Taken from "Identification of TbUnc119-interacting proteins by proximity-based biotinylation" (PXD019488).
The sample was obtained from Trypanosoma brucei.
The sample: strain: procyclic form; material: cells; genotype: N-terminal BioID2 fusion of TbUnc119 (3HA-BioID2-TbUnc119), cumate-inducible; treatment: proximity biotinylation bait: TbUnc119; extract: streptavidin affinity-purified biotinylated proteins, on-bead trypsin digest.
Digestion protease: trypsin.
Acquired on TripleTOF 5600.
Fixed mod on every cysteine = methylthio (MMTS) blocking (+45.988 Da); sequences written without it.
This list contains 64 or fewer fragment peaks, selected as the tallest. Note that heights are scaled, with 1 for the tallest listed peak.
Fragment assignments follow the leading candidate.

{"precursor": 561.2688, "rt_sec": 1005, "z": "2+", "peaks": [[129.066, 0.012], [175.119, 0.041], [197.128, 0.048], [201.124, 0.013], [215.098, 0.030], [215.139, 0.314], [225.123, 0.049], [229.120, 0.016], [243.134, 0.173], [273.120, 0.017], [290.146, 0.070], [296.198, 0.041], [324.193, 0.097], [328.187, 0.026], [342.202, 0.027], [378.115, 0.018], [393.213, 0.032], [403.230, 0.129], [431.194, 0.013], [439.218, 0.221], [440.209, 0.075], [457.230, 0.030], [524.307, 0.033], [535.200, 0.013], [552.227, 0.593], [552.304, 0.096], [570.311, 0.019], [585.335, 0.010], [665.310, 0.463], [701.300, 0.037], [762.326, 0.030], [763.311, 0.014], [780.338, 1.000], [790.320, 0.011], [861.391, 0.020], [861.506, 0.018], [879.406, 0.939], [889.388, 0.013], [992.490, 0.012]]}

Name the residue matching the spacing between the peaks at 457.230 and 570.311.
The gap amounts to 113.081; the matching residue is leucine or isoleucine (L/I) at residue mass 113.084.

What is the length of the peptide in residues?
The peptide has 9 residues.

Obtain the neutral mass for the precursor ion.
1120.523 Da, where the mass equals 2 times (m/z − 1.00728).

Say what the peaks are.
175.119 y1
201.124 internal DL-CO
215.139 a2
225.123 b2-H2O
229.120 internal DL
243.134 b2
273.120 y2-NH3
290.146 y2
324.193 b3-H2O
328.187 internal IVD
342.202 b3
378.115 internal DLC
403.230 y3
439.218 b4-H2O
440.209 y7(2+)
457.230 b4
535.200 y4-NH3
552.227 y4
552.304 b5-H2O
570.311 b5
665.310 y5
701.300 b6-H2O
762.326 y6-H2O
763.311 y6-NH3
780.338 y6
861.391 y7-H2O
879.406 y7
992.490 y8

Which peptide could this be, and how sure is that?
#1 EIVDLCLDR	0.99

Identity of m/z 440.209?
Ion: y7(2+). m/z: 440.209. Corresponds to the last 7 residues (VDLCLDR), charge 2+.

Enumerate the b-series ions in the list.
b2, b3, b4 and b5.